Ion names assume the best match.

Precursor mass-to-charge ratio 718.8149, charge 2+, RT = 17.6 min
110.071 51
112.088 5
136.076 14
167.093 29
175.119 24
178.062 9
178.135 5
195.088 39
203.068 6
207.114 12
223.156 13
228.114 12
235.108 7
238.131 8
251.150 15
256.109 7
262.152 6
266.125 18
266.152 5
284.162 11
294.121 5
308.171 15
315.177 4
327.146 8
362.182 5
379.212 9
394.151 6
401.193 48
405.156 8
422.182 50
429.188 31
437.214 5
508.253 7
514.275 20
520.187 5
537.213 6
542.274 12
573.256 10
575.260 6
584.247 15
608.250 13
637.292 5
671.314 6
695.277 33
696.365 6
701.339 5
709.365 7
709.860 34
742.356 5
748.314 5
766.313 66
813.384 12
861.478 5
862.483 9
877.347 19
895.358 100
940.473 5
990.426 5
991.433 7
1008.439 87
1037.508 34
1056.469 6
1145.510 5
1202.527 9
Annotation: 175.119 y1 +R; 262.152 y2 +S; 422.182 y3 +C(cam); 537.213 y4 +D; 608.250 y5 +A; 695.277 y6 +S; 766.313 y7 +A; 895.358 y8 +E; 1008.439 y9 +L; 1145.510 y10 +H; 573.256 y10²⁺; 1202.527 y11 +G; 637.292 y12²⁺ +A; 235.108 b2 +YA; 429.188 b4 +GH; 542.274 b5 +L; 671.314 b6 +E; 742.356 b7 +A; 405.156 y3-NH3; 520.187 y4-NH3; 748.314 y7-H2O; 877.347 y8-H2O; 990.426 y9-H2O; 991.433 y9-NH3; 207.114 a2; 401.193 a4; 514.275 a5; 167.093 internal GH-CO; 195.088 internal GH; 223.156 internal HL-CO; 251.150 internal HL; 266.125 internal AGH; 308.171 internal GHL; 379.212 internal AGHL; 437.214 internal GHLE; 110.071 immonium H; 112.088 immonium R-NH3; 136.076 immonium Y
Rank 1: YAGHLEASADC(cam)SR
Est. probability: 99%
Modifications: carbamidomethylation on C11
Theoretical neutral mass: 1435.6150 Da
Precursor error: +0.2 ppm
Matched intensity: 77%

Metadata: Sample conditions: run type: standard. Fragmentation method: HCD. These are synthetic peptides, not a digest.